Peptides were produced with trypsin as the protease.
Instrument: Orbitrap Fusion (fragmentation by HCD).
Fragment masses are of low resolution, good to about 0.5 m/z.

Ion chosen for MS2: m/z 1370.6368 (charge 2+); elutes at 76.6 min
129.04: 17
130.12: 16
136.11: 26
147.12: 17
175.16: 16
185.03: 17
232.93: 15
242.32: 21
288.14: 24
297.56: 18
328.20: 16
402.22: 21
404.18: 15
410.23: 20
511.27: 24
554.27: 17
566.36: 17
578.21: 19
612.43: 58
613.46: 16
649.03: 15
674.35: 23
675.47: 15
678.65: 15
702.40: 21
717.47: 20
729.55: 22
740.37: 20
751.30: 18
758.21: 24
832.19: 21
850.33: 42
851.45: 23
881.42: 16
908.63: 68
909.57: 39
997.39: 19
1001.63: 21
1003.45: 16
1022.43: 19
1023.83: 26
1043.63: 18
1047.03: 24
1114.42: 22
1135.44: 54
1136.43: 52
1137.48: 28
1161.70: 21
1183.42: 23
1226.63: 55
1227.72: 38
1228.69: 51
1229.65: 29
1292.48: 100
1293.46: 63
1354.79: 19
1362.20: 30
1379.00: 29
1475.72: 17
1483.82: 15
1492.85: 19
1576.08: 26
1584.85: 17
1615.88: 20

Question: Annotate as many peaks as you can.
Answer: y1 +R 175.16 | y2 +I 288.14 | y3 +N 402.22 | y5 +PL 612.43 | y6 +Q 740.37 | y8 +PA 908.63 | y9 +N 1022.43 | y11 +GF 1226.63 | y12 +K 1354.79 | y13 +E 1483.82 | y20++ 1183.42 | b8 997.39 | b6-H2O 751.30 | a2 232.93 | a4 511.27 | Y immonium 136.11 | y5 iso1 613.46 | y8 iso1 909.57 | y11 iso1 1227.72

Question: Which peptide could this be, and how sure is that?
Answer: EMDYETEVEMEKGFNPAQPLNIR [99%]

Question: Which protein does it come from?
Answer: Nuclear pore complex protein Nup160 (NUP160, Q12769), residues 678 to 700.

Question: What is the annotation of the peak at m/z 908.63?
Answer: The ion y8 accounts for m/z 908.63: the last 8 residues (PAQPLNIR), charge 1+.

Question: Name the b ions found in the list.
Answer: b8.

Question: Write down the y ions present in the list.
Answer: y1, y2, y3, y5, y6, y8, y9, y11, y12, y13 and y20.